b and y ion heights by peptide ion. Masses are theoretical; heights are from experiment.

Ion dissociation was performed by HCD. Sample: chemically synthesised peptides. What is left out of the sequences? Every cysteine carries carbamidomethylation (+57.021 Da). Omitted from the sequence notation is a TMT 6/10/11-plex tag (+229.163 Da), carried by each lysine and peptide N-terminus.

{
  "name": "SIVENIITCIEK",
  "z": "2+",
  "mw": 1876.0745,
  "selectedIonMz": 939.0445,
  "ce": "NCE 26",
  "peak_list": {"879.481": [100, "y5"],"885.524": [100, "b6"],"992.565": [100, "y6"],"376.276": [50, "y1"],"430.286": [50, "b2"],"529.355": [50, "b3"],"658.397": [50, "b4"],"998.608": [50, "b7"]}
}

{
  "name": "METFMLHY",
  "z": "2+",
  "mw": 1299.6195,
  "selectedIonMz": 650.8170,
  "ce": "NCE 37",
  "peak_list": {"869.410": [100, "b5"],"738.369": [88, "b4"],"319.140": [35, "y2"],"982.494": [35, "b6"],"591.301": [29, "b3"],"490.253": [12, "b2"],"361.211": [5, "b1"],"432.224": [3, "y3"],"560.280": [1, "b7++"]}
}

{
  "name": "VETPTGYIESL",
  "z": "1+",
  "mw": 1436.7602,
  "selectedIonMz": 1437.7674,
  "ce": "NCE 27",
  "peak_list": {"559.329": [100, "b3"],"1090.598": [86, "b8"],"977.514": [85, "b7"],"1219.641": [81, "b9"],"879.446": [56, "y8"],"458.281": [54, "b2"],"1306.673": [39, "b10"],"757.429": [33, "b5"],"814.451": [24, "b6"],"329.239": [21, "b1"],"980.494": [15, "y9"],"1109.536": [8, "y10"]}
}

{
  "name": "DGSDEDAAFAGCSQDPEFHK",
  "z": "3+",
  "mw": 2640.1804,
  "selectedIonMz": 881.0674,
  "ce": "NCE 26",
  "peak_list": {"443.753": [100, "y5++"],"886.498": [40, "y5"],"990.421": [27, "b8"],"376.276": [20, "y1"],"513.335": [20, "y2"],"717.338": [20, "y10++"],"501.266": [13, "y6++"],"752.856": [13, "y11++"],"848.347": [13, "b6"],"919.384": [13, "b7"],"1001.525": [13, "y6"],"1137.490": [13, "b9"],"1208.527": [13, "b10"],"330.705": [7, "y3++"],"604.278": [7, "b4"],"608.812": [7, "y8++"],"660.403": [7, "y3"],"826.390": [7, "y12++"],"897.428": [7, "y14++"]}
}

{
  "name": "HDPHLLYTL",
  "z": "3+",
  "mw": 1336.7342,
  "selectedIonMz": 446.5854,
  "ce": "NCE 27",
  "peak_list": {"482.256": [100, "b2"],"471.772": [66, "b6++"],"415.230": [65, "b5++"],"358.688": [41, "b4++"],"132.102": [35, "y1"],"553.303": [23, "b7++"],"233.150": [15, "y2"],"603.827": [5, "b8++"],"716.368": [5, "b4"],"367.229": [1, "b1"],"579.309": [1, "b3"],"829.452": [1, "b5"]}
}

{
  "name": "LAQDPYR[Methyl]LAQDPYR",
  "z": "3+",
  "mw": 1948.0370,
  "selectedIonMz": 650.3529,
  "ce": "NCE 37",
  "peak_list": {"435.235": [100, "y3"],"657.377": [100, "b4"],"646.841": [39, "y10++"],"175.119": [28, "y1"],"757.912": [21, "b11++"],"343.254": [16, "b1"],"414.291": [11, "b2"],"542.350": [9, "b3"],"749.358": [3, "y6"],"862.442": [3, "y7"],"544.309": [2, "b7++"],"636.369": [2, "b9++"],"678.321": [2, "y5"],"700.398": [2, "b10++"],"550.262": [1, "y4"],"754.430": [1, "b5"],"917.493": [1, "b6"]}
}

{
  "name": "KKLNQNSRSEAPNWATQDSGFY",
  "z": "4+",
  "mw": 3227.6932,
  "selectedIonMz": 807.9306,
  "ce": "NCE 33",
  "peak_list": {"719.090": [100, "b13+++"],"804.795": [100, "b15+++"],"781.116": [83, "b14+++"],"182.081": [50, "y1"],"919.506": [50, "b18+++"],"967.524": [50, "b20+++"],"329.150": [33, "y2"],"838.478": [33, "b16+++"],"1078.131": [33, "b13++"],"648.725": [17, "b11+++"],"881.164": [17, "b17+++"]}
}

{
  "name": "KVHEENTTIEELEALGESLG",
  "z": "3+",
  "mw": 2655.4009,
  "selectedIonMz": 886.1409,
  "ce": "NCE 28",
  "peak_list": {"884.978": [100, "b11++"],"1041.560": [90, "b14++"],"1006.041": [65, "b13++"],"941.520": [43, "b12++"],"820.456": [33, "b10++"],"755.935": [28, "b9++"],"1098.102": [17, "b15++"],"699.393": [9, "b8++"],"1191.134": [9, "b17++"],"189.123": [7, "y2"],"276.155": [7, "y3"],"462.219": [5, "y5"],"575.304": [5, "y6"],"646.341": [5, "y7"],"1126.612": [5, "b16++"],"405.198": [3, "y4"],"648.869": [3, "b7++"],"1234.650": [3, "b18++"]}
}

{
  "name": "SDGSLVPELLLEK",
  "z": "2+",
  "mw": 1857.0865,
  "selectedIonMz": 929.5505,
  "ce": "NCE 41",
  "peak_list": {"689.367": [100, "b5"],"576.283": [96, "b4"],"376.276": [60, "y1"],"788.435": [59, "b6"],"432.229": [53, "b2"],"1070.666": [34, "y7"],"505.318": [33, "y2"],"618.402": [29, "y3"],"317.202": [16, "b1"],"489.251": [15, "b3"],"731.486": [13, "y4"],"1014.531": [10, "b8"],"844.570": [8, "y5"],"487.310": [5, "y6++"],"1127.615": [5, "b9"],"1169.734": [3, "y8"],"973.613": [2, "y6"],"1240.699": [2, "b10"],"885.488": [1, "b7"],"1426.872": [1, "y11"]}
}

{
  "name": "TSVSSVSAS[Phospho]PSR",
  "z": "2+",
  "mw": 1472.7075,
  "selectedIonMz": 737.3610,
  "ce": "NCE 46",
  "peak_list": {"175.119": [100, "y1"],"418.250": [55, "b2"],"359.204": [46, "y3"],"604.350": [42, "b4"],"691.382": [42, "b5"],"331.218": [37, "b1"],"517.318": [27, "b3"],"790.451": [9, "b6"],"877.483": [9, "b7"],"262.151": [6, "y2"]}
}

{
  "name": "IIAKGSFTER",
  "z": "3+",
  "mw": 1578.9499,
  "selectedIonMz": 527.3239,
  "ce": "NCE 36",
  "peak_list": {"175.119": [100, "y1"],"619.359": [54, "y9++"],"703.426": [50, "b9++"],"514.847": [37, "b6++"],"343.254": [35, "b1"],"588.381": [33, "b7++"],"638.905": [28, "b8++"],"562.817": [19, "y8++"],"456.338": [15, "b2"],"442.820": [14, "b4++"],"471.331": [11, "b5++"],"696.331": [11, "y6"],"304.162": [4, "y2"],"405.209": [3, "y3"],"552.278": [3, "y4"],"1124.626": [3, "y8"],"639.310": [2, "y5"],"1053.589": [2, "y7"],"1237.710": [2, "y9"]}
}

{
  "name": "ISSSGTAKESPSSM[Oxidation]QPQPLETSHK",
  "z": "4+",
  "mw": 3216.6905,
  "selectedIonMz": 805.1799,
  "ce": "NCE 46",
  "peak_list": {"376.276": [100, "y1"],"660.382": [70, "b9++"],"703.898": [62, "b10++"],"513.335": [53, "y2"],"830.457": [52, "y5"],"595.861": [49, "b8++"],"795.941": [41, "b12++"],"600.367": [39, "y3"],"701.414": [37, "y4"],"839.457": [37, "b13++"],"1040.594": [33, "y7"],"343.254": [31, "b1"],"661.372": [24, "b5"],"257.171": [20, "y2++"],"430.286": [15, "b2"],"762.419": [14, "b6"],"517.318": [13, "b3"],"604.350": [13, "b4"],"833.457": [9, "b7"],"943.541": [8, "y6"],"520.801": [7, "y7++"],"351.211": [6, "y4++"],"300.687": [4, "y3++"]}
}

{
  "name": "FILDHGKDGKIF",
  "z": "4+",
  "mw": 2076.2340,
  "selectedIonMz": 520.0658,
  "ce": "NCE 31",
  "peak_list": {"611.882": [100, "y7++"],"453.943": [70, "y8+++"],"462.271": [70, "b8+++"],"718.434": [51, "b4"],"428.250": [29, "b5++"],"490.323": [22, "b2"],"693.450": [19, "y4"],"423.929": [18, "b7+++"],"583.371": [14, "y6++"],"456.761": [12, "b6++"],"680.411": [10, "y8++"],"603.407": [9, "b3"],"737.925": [8, "y9++"],"481.278": [7, "b9+++"],"492.285": [7, "y9+++"],"377.239": [6, "b1"],"808.477": [6, "y5"],"166.086": [3, "y1"],"529.980": [3, "y10+++"],"600.364": [3, "b10+++"],"567.675": [2, "y11+++"],"279.170": [1, "y2"],"638.059": [1, "b11+++"],"794.467": [1, "y10++"]}
}

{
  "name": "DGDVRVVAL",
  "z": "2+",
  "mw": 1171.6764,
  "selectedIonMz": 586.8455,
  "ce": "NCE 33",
  "peak_list": {"517.246": [100, "b3"],"656.445": [81, "y6"],"386.711": [13, "b5++"],"521.298": [13, "b8++"],"485.780": [11, "b7++"],"345.197": [7, "b1"],"828.494": [6, "y8"],"203.139": [5, "y2"],"436.245": [4, "b6++"],"616.314": [3, "b4"],"132.102": [2, "y1"],"557.377": [1, "y5"]}
}